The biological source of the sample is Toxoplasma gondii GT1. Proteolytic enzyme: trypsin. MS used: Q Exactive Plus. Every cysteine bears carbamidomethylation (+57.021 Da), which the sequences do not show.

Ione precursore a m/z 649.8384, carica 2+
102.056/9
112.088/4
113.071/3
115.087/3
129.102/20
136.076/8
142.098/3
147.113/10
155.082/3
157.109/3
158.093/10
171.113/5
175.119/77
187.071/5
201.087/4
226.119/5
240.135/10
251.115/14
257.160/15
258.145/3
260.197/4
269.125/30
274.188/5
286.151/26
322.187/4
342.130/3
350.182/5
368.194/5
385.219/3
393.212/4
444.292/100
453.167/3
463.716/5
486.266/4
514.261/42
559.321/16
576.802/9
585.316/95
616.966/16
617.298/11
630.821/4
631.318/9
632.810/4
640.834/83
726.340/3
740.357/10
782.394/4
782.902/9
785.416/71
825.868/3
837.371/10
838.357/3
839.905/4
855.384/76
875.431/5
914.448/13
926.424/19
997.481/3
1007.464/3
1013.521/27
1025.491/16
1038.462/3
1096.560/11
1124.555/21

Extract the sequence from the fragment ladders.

For the precursor at m/z 649.8384 in charge state 2+, the neutral mass is 1297.662 Da.

y-ion ladder, read starting at the C-terminus, from H2O plus a proton (19.018):
y1 175.119: +156.101 = R
y2 274.188: +99.069 = V
y4 444.292: +170.104 = a gap that may be A + V, or G + L/I (this step gives no order)
y5 559.321: +115.029 = D
y7 785.416: +226.095 = a gap that may be E + P (this step gives no order)
y8 914.448: +129.032 = E
y9 1013.521: +99.073 = V
Remainder from the last y ion to MH+: 285.15 = a gap that may be E + R, or V + W (this step gives no order)

b-ion ladder, read starting at the N-terminus, from a single proton (1.007):
b2 286.151: +285.144 = a gap that may be E + R, or V + W (this step gives no order)
b3 385.219: +99.068 = V
b4 514.261: +129.042 = E
b6 740.357: +226.096 = a gap that may be E + P (this step gives no order)
b7 855.384: +115.027 = D
b8 926.424: +71.040 = A
b9 1025.491: +99.067 = V
b10 1124.555: +99.064 = V
Step from the last b ion to MH+ less water: 156.10 = R

From these steps alone: <gap 285.144>VE<gap 226.096>DAVVR.

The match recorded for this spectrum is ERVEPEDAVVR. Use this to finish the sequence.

- ER: calculated 285.144, observed 285.144
- PE: calculated 226.095, observed 226.096
Its calculated mass is 1297.663 Da, and the precursor gives 1297.662.

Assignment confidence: 0.99
Marked peaks: 102.056 (a1), 112.088 (imm(R-NH3)), 157.109 (y1-H2O), 158.093 (y1-NH3), 171.113 (internal AV), 175.119 (y1), 187.071 (internal DA), 257.160 (y2-NH3), 269.125 (b2-NH3), 274.188 (y2), 286.151 (b2), 342.130 (internal PED), 368.194 (b3-NH3), 385.219 (b3), 393.212 (y7++), 444.292 (y4), 463.716 (b8++), 486.266 (a4), 514.261 (b4), 559.321 (y5), 576.802 (y10-NH3++), 585.316 (y10++), 640.834 (precursor-H2O++), 740.357 (b6), 785.416 (y7), 837.371 (b7-H2O), 838.357 (b7-NH3), 855.384 (b7), 914.448 (y8), 926.424 (b8), 1013.521 (y9), 1025.491 (b9), 1096.560 (a10), 1124.555 (b10)